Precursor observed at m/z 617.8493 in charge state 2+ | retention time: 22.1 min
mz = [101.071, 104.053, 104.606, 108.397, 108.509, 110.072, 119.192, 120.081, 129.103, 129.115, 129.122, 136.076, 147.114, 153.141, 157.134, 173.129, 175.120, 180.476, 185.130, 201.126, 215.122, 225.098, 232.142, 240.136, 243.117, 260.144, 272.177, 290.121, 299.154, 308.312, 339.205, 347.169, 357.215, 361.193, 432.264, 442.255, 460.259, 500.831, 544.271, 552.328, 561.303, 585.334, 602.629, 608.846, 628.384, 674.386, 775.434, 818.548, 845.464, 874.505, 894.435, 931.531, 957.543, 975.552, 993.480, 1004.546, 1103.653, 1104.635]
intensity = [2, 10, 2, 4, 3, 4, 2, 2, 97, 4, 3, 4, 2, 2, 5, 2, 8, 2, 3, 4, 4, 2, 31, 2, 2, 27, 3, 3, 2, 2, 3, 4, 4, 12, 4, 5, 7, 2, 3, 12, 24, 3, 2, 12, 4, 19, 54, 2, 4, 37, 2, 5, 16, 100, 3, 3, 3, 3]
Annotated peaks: {"175.120": "y1", "232.142": "y2", "347.169": "y3", "874.505": "y8", "975.552": "y9", "1103.653": "y10", "552.328": "y10++", "260.144": "b2", "361.193": "b3", "460.259": "b4", "544.271": "y5-NH3", "957.543": "y9-H2O", "243.117": "b2-NH3", "442.255": "b4-H2O", "432.264": "a4", "608.846": "p-H2O++", "173.129": "int. TV-CO", "201.126": "int. TV", "104.053": "imm(M)", "129.115": "imm(R)"}
Suggested sequence: MKTVTLTIDGR
Confidence in the match: 0.90
Next best: MKTVTITIDGR - 0.05
Modified residues: none | Formula: C52H95N15O17S | Mass error: +7.2 ppm | Share of listed intensity explained: 51% | Bond coverage: 7 of 10 | Neutral mass: 1233.684 Da | Stretches of unproven order: T5-I8

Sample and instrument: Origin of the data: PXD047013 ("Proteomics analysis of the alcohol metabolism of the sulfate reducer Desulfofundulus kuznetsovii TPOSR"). The sample originates from Desulfofundulus sp. TPOSR. Sample conditions: strain: TPOSR (DSM 110707); genome: GCF_011393055.1; material: cells; treatment: lactate (20 mM) as electron donor; time: mid-exponential phase. The peptides result from digestion with trypsin. The fragmentation method was HCD, and the measurements were made on Orbitrap Exploris 480.